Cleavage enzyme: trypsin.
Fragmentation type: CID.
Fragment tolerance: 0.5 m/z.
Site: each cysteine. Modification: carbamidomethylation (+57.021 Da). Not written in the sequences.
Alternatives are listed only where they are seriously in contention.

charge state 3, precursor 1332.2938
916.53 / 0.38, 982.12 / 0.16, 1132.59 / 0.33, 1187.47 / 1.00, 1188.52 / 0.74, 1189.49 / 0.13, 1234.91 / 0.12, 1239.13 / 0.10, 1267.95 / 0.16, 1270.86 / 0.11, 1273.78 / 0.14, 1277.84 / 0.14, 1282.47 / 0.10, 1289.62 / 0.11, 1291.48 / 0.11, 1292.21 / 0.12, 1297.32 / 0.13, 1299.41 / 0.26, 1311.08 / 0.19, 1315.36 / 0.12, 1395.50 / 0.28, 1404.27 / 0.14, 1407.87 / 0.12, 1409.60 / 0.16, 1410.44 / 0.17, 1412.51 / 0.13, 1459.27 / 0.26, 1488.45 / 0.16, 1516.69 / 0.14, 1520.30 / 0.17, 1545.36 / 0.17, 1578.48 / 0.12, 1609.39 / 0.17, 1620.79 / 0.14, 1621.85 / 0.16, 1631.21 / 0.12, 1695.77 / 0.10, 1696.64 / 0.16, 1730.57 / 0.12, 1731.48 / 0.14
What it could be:
#1 TLSAISSSTDPTSYDGFGPFMPGFETIPYNDLPALER with an M+1 precursor 20%
#2 TLSAISSSTDPTSYDGFGPFMPGFETIPYN[Deamidated]DLPALER 20%
#3 anything else 60%
Fragment ions under the best match: y16++ 916.53; y17++ 982.12; y20++ 1132.59; y10 1187.47; y10 13C 1188.52; y22++ 1234.91; y23++ 1292.21; b25++ 1297.32; b27++ 1404.27; y27++ 1516.69